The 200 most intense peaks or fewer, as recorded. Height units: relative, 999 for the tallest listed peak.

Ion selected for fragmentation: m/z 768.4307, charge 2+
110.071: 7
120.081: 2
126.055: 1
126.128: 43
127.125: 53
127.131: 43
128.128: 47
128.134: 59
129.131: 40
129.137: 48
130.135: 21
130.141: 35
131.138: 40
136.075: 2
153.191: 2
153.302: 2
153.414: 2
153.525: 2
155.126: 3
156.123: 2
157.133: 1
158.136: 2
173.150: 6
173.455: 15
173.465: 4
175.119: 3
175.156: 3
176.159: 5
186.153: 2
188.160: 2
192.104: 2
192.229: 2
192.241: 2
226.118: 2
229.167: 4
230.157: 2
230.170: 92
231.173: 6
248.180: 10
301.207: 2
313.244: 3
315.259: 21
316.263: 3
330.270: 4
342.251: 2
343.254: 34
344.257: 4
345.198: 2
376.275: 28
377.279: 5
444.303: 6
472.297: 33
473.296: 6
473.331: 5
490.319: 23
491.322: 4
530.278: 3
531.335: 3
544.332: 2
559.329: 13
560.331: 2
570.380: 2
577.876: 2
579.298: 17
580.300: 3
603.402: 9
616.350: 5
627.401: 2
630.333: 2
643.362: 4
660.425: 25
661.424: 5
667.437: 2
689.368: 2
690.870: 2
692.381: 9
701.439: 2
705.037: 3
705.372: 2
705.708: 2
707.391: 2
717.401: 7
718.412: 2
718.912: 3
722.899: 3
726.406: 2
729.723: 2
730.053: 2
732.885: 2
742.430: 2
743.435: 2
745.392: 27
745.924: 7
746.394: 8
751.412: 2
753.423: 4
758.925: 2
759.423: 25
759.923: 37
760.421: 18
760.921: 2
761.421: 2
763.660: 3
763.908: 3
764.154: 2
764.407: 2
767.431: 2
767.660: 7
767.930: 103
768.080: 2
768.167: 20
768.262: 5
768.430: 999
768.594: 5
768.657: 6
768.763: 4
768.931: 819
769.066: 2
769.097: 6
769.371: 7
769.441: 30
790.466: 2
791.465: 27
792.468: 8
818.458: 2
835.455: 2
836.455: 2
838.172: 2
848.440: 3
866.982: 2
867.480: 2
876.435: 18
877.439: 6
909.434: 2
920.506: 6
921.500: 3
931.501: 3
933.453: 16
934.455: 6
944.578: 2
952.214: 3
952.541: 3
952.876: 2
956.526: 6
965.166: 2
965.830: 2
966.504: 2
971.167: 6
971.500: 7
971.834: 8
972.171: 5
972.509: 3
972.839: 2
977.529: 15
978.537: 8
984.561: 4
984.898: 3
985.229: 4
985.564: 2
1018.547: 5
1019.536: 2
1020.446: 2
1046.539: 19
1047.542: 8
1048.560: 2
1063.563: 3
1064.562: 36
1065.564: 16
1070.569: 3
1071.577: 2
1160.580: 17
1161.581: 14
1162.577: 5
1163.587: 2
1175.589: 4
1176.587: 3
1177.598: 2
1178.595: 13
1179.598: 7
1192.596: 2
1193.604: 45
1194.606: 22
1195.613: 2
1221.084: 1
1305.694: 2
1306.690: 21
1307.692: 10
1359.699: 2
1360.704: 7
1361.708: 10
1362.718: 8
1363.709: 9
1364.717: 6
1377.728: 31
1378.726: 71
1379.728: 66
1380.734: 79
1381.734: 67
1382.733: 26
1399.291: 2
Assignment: (tmt)-IESGEMGLNK(tmt), 99%
Mods: a TMT 6/10/11-plex tag on the N-terminus and a TMT 6/10/11-plex tag on K10
Formula: C60[13C]8H116N14[15N]2O21S
Calculated mass: 1534.8431 Da
Precursor mass error: +2.5 ppm
Share of listed intensity explained: 55%
Protein match: EF-hand calcium-binding domain-containing protein 14 (EFCAB14, O75071)
Measured neutral mass: 1534.847 Da
Order taken from the database: none
Ions assigned:
- 768.430: precursor++
- 230.170: tag ion
- 128.134: reporter
- 127.125: reporter
- 129.137: reporter
- 128.128: reporter
- 1193.604: y9
- 126.128: reporter
- 127.131: reporter
- 131.138: reporter
- 129.131: reporter
- 759.923: precursor-NH3++
- 1064.562: y8
- 130.141: reporter
- 343.254: b1
- 472.297: b2
- 376.275: y1
- 791.465: y5
- 745.392: b5
- 759.423: precursor-H2O++
- 660.425: y4
- 490.319: y2
- 1194.606: y9 isotope
- 130.135: reporter
- 315.259: a1
- 1046.539: b8
- 876.435: b6
- 760.421: precursor-NH3++ isotope
- 1160.580: b9
- 933.453: b7
- 1065.564: y8 isotope
- 977.529: y7
- 1161.581: b9 isotope
- 559.329: b3
- 603.402: y3
- 978.537: y7 isotope
- 792.468: y5 isotope
- 746.394: b5 isotope
- 1047.542: b8 isotope
- 717.401: a5
- 920.506: y6
- 231.173: tag ion isotope
- 444.303: a2
- 473.296: b2 isotope
- 934.455: b7 isotope
- 877.439: b6 isotope
- 616.350: b4
- 1162.577: b9 2nd isotope
- 377.279: y1 isotope
- 1018.547: a8
- 661.424: y4 isotope
- 344.257: b1 isotope
- 1175.589: y9-H2O
- 491.322: y2 isotope
- 848.440: a6
- 531.335: a3
- 1176.587: y9-H2O isotope
- 316.263: a1 isotope
- 1177.598: y9-H2O 2nd isotope
- 761.421: precursor-NH3++ 3rd isotope
- 1195.613: y9 2nd isotope
- 760.921: precursor-NH3++ 2nd isotope
- 560.331: b3 isotope
- 1163.587: b9 3rd isotope

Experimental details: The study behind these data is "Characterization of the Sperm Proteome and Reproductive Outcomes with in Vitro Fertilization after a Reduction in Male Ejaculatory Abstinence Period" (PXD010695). Sample organism: Homo sapiens. Sample details: material: sperm from semen; clinical group: normal. Peptides were produced with trypsin as the protease. Fragmentation was carried out by HCD, with Orbitrap Fusion as the instrument.